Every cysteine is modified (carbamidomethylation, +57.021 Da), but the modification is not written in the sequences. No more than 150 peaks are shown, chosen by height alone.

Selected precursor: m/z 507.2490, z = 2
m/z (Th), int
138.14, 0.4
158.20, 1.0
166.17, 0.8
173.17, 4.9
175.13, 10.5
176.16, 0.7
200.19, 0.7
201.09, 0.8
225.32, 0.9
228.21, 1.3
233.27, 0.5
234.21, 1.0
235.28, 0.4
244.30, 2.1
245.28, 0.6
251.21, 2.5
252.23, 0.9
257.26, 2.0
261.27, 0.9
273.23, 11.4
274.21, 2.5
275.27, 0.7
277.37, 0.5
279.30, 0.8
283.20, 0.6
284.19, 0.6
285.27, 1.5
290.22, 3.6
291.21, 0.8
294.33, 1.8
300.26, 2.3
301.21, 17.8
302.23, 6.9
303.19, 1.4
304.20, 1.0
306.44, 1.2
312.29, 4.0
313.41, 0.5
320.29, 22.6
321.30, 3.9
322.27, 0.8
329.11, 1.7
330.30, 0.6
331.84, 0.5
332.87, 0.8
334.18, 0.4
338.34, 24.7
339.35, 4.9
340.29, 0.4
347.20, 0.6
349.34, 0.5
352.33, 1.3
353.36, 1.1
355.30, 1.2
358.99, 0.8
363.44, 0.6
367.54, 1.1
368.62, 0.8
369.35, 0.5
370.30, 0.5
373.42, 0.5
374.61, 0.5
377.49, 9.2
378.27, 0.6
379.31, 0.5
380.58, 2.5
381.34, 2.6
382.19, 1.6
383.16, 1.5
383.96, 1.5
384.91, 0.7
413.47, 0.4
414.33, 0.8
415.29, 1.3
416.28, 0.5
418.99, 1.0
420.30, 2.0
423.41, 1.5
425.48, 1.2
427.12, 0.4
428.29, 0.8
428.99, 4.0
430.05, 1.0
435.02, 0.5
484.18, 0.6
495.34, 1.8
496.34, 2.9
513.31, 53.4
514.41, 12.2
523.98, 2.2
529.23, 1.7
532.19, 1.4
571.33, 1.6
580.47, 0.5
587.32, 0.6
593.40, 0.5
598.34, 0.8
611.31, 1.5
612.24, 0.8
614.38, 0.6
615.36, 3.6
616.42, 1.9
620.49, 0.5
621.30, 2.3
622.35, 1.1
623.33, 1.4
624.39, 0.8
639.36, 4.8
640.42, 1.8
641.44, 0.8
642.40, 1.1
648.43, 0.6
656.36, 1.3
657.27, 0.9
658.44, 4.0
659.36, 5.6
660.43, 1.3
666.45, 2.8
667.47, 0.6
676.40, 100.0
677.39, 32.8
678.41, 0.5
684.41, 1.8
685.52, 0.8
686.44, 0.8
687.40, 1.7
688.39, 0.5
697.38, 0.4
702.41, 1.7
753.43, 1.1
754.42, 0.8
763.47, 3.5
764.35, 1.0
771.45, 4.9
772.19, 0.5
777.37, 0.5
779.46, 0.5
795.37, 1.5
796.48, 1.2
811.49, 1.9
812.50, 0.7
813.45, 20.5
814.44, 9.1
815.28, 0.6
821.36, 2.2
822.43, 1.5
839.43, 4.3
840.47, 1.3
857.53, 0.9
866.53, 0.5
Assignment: SIHYNSHR (0.98)
Chemical formula: C43H64N16O13
Error: -0.4 ppm
Share of listed intensity explained: 63%
Bonds covered: 6 of 7
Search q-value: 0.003
Neutral mass: 1012.483 Da
Order not shown by the fragments: S1-I2
Matched peaks: a2 at 173.17; y1 at 175.13; y4^2 at 257.26; y2 at 312.29; b3-18 at 320.29; b3 at 338.34; y3-18 at 381.34; y4-17 at 496.34; y4 at 513.31; y4 13C at 514.41; b5 at 615.36; b5 13C at 616.42; y5-18 at 658.44; y5-17 at 659.36; y5-17 13C at 660.43; y5 at 676.40; y5 13C at 677.39; y6 at 813.45; y6 13C at 814.44; b7-18 at 821.36; b7 at 839.43; b7 13C at 840.47

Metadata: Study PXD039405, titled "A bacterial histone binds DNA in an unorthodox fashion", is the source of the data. Digestion was done with trypsin. Frag. method: CID. Fragment masses are of low resolution, good to about 0.5 m/z.